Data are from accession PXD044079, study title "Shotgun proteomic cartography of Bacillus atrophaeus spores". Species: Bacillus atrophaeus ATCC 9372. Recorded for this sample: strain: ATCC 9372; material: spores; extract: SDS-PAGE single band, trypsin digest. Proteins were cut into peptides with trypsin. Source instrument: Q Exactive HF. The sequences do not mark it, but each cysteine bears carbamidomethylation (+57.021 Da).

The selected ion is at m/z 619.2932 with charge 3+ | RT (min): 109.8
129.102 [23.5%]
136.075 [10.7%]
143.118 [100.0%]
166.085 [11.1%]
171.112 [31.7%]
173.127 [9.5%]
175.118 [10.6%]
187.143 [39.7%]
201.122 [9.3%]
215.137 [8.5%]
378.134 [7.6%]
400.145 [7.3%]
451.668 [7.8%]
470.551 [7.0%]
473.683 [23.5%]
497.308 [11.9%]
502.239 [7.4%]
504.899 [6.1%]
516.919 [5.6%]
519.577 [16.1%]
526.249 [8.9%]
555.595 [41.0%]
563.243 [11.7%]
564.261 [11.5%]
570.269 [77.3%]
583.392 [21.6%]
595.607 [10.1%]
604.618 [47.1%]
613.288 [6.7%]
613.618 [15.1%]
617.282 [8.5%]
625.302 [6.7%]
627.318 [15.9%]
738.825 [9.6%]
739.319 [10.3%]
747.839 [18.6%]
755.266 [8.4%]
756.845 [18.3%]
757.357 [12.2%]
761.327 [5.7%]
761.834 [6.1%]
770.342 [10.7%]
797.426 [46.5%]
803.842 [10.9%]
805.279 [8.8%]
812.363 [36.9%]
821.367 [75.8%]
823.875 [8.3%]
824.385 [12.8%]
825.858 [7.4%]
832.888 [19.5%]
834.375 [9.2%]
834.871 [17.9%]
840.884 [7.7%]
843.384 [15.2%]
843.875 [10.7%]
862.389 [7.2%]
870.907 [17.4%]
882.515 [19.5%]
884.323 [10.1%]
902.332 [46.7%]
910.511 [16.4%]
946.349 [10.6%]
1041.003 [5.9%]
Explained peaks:
- 166.09: y1 +F
- 946.35: y9
- 519.58: y14³⁺
- 843.38: y15²⁺ +E
- 171.11: b2 +AV
- 797.43: b7
- 910.51: b8 +I
- 770.34: y14-NH3²⁺
- 834.38: y15-H2O²⁺
- 834.87: y15-NH3²⁺
- 143.12: a2
- 882.52: a8
- 613.29: precursor-H2O³⁺
- 613.62: precursor-NH3³⁺
Candidate peptides:
- AVENRLNIPFTPGEGGF + a calcium ion in place of two protons (+37.947 Da) (site open) | 0.40